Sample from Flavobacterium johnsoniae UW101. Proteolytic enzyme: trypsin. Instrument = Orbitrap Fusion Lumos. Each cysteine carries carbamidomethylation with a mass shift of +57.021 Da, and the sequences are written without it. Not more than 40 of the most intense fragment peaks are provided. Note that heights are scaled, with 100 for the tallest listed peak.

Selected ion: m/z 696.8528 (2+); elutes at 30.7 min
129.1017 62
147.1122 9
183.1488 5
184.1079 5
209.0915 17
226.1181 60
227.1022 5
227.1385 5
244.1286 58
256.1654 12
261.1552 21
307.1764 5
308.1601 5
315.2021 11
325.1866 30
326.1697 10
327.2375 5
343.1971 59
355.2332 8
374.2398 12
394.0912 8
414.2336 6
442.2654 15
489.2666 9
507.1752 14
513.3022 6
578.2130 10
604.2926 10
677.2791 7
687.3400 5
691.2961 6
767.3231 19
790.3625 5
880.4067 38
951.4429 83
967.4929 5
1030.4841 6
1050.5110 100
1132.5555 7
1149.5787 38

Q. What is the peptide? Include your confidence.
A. DKVVALM[+31.9898]DDLNK
Certainty: probable

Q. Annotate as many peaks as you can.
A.
* 129.1017 = y1-H2O
* 147.1122 = y1
* 226.1181 = b2-H2O
* 227.1022 = b2-NH3
* 244.1286 = b2
* 261.1552 = y2
* 315.2021 = a3
* 325.1866 = b3-H2O
* 326.1697 = b3-NH3
* 327.2375 = internal KVV
* 343.1971 = b3
* 374.2398 = y3
* 394.0912 = internal M[+31.9898]DD
* 442.2654 = b4
* 489.2666 = y4
* 507.1752 = internal LM[+31.9898]DD
* 513.3022 = b5
* 604.2926 = y5
* 767.3231 = y6
* 880.4067 = y7
* 951.4429 = y8
* 1050.5110 = y9
* 1132.5555 = b10
* 1149.5787 = y10